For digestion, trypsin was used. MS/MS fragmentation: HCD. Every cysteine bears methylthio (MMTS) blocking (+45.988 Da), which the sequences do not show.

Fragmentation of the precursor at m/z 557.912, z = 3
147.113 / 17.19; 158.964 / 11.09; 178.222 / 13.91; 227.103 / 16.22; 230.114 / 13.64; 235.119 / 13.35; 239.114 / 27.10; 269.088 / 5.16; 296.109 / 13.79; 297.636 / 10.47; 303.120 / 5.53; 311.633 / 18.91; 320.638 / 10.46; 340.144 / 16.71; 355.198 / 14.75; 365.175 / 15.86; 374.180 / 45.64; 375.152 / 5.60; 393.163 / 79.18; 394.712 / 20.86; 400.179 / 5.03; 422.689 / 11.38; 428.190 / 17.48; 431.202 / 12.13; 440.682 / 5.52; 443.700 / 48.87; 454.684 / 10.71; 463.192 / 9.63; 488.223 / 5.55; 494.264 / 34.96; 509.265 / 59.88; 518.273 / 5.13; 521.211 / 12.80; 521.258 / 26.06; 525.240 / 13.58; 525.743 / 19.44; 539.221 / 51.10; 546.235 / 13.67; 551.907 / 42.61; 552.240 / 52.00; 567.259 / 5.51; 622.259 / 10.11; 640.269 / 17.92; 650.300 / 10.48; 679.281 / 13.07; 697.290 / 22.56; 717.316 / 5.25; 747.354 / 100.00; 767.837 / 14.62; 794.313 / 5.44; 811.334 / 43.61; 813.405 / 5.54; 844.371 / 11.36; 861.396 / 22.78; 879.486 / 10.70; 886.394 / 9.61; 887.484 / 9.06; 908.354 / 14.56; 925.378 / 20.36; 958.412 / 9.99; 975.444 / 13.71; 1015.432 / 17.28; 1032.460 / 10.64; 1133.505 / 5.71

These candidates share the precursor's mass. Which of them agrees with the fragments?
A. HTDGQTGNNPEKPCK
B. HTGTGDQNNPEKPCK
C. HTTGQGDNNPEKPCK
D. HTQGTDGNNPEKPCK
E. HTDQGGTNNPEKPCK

Best fit: A
Matched b and y ion counts: 24 for A, 18 for B, 19 for C, 22 for D and 21 for E.

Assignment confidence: high, 99%
Peaks accounted for:
147.113,y1
296.109,y2
393.163,y3
521.258,y4
650.300,y5
747.354,y6
374.180,y6++
861.396,y7
431.202,y7++
975.444,y8
488.223,y8++
1032.460,y9
1133.505,y10
567.259,y10++
717.316,y13++
767.837,y14++
239.114,b2
539.221,b5
640.269,b6
320.638,b6++
697.290,b7
811.334,b8
925.378,b9
463.192,b9++
375.152,y3-H2O
365.175,y6-H2O++
844.371,y7-NH3
422.689,y7-NH3++
958.412,y8-NH3
1015.432,y9-NH3
521.211,b5-H2O
622.259,b6-H2O
311.633,b6-H2O++
679.281,b7-H2O
340.144,b7-H2O++
794.313,b8-NH3
908.354,b9-NH3
551.907,precursor-H2O+++
552.240,precursor-NH3+++
227.103,int PE
230.114,int QT
355.198,int PEK